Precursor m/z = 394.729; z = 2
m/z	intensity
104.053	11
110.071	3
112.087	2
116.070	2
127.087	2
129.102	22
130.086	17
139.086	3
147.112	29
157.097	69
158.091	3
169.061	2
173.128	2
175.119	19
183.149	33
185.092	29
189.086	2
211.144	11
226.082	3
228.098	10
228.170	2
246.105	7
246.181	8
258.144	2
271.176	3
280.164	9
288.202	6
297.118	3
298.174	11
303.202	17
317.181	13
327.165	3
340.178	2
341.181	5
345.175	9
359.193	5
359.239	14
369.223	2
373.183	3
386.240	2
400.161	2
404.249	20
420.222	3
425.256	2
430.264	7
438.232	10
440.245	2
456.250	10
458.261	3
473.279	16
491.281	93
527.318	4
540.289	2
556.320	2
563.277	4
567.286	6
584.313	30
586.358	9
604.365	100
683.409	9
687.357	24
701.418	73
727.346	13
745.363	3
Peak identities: y_1 (147.112), y_2 (246.181), y_3 (303.202), y_4 (404.249), y_5 (491.281), y_6 (604.365), y_7 (701.418), b_2 (185.092), b_3 (298.174), y_1-H2O (129.102), y_1-NH3 (130.086), y_2-H2O (228.170), y_4-H2O (386.240), y_6-H2O (586.358), y_7-H2O (683.409), b_3-H2O (280.164), a_2 (157.097), int. PL-CO (183.149), int. ST (189.086), int. PL (211.144), int. TGV (258.144), int. STGV (345.175), int. LSTG (359.193)
Candidates, best first: {"SPLSTGVK": 0.99}
Chemical formula: C34H61N9O12
Theoretical neutral mass: 787.4440 Da
Matched intensity: 69%
Cleavages seen: 7 of 7
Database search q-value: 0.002

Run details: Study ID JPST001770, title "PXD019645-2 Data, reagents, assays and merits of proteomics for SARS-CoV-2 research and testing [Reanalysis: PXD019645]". The proteins were cleaved with trypsin. Instrument = Orbitrap Fusion Lumos.